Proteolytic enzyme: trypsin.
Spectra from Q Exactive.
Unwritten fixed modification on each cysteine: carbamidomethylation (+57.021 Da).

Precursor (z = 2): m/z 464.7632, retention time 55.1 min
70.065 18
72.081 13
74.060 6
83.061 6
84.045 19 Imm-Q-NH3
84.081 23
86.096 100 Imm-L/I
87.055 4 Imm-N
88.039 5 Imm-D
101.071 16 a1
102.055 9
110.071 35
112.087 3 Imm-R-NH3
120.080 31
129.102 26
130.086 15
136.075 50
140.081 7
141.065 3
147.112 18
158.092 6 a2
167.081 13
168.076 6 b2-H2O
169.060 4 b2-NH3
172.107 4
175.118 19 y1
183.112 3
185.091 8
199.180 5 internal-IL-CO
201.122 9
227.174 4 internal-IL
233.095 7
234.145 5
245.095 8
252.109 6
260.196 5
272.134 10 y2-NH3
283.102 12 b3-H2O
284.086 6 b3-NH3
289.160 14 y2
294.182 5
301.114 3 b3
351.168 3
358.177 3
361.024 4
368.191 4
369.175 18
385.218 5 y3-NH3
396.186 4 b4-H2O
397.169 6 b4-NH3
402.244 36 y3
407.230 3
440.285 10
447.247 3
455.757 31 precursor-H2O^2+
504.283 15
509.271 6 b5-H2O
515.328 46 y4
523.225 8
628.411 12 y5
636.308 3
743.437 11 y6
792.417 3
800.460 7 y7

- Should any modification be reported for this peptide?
  No, nothing to report.

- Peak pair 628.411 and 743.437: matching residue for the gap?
  That is a gap of 115.026, so it matches aspartate (D) (residue mass 115.027).

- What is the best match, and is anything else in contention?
  QGDILLNR, near certain, 99%

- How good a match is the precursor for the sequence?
  Since the calculated m/z is 464.7642, the error works out to -2.1 ppm.

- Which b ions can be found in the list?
  b3.

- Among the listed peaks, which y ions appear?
  y1, y2, y3, y4, y5, y6 and y7.